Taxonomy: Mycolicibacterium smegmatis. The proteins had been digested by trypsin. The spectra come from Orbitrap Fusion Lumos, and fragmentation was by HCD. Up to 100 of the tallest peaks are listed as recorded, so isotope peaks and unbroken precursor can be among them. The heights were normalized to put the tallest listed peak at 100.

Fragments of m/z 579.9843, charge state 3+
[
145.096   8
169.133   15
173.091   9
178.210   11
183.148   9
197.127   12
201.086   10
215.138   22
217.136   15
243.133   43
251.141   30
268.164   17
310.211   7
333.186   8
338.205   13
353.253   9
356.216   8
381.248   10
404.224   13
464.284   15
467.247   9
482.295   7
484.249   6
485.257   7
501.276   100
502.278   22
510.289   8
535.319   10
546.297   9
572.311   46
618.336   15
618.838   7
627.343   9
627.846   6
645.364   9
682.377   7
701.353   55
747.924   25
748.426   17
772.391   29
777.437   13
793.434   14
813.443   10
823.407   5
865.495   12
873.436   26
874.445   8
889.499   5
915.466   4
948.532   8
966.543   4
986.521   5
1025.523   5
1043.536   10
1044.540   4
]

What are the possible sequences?
ELLEPLGLTAEAPAGTR, probability 99%

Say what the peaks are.
501.276 (y5), 701.353 (y7), 572.311 (y6), 243.133 (b2), 251.141 (y5++), 772.391 (y8), 873.436 (y9), 215.138 (a2), 502.278 (y5 13C), 268.164 (PLG internal), 618.336 (y13-H2O++), 338.205 (b3-H2O), 404.224 (y4), 865.495 (b8), 201.086 (AE internal), 381.248 (PLGL internal), 1043.536 (y11), 467.247 (b4-H2O), 173.091 (TA internal), 627.343 (y13++), 874.445 (y9 13C), 356.216 (b3), 333.186 (y3), 948.532 (b9-H2O), 145.096 (TA-CO internal), 485.257 (b4), 482.295 (PLGLT internal), 618.838 (y13-H2O++ 13C), 627.846 (y13++ 13C), 484.249 (y5-NH3), 986.521 (y10), 1025.523 (y11-H2O), 1044.540 (y11 13C), 966.543 (b9)

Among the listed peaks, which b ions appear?
b2, b3, b4, b8 and b9.

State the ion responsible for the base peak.
The annotation at m/z 501.276 is y5, which stands for the last 5 residues (PAGTR), charge 1+.